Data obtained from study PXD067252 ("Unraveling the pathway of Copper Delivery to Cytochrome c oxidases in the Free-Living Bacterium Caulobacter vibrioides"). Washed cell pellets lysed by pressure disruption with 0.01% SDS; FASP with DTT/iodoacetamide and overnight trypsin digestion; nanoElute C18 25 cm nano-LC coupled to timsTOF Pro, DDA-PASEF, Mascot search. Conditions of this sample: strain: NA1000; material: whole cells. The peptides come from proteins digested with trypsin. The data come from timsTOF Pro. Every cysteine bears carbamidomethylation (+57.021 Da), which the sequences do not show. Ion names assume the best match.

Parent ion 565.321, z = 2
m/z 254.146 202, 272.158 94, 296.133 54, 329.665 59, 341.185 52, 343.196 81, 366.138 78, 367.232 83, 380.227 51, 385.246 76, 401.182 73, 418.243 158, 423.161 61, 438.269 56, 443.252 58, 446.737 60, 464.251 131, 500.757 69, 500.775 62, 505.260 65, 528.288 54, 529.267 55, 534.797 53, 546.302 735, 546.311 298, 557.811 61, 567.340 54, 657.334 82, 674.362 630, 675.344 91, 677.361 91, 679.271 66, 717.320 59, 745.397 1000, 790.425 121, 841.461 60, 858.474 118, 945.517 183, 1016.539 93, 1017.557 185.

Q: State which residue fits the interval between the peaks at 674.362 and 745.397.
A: The gap is 71.035, which matches alanine (A), residue mass 71.037.

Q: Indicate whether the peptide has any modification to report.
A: Nope.

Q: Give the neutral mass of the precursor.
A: Evaluating 2 × (m/z − 1.00728) gives 1128.627 Da.

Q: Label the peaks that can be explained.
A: 418.243: y(4), 546.302: y(6) +GA, 674.362: y(7) +Q, 745.397: y(8) +A, 858.474: y(9) +L, 945.517: y(10) +S, 272.158: b(3) +LAS, 385.246: b(4) +L, 528.288: y(6)-H2O, 657.334: y(7)-NH3, 841.461: y(9)-NH3, 464.251: y(10)-H2O^2, 367.232: b(4)-H2O, 438.269: b(5)-H2O, 343.196: int(ASLA)

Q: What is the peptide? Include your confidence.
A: LASLAQGASGVR 99%

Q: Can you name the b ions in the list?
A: b3 and b4.

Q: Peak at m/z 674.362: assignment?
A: m/z 674.362 = y(7); the last 7 residues (QGASGVR), charge 1+.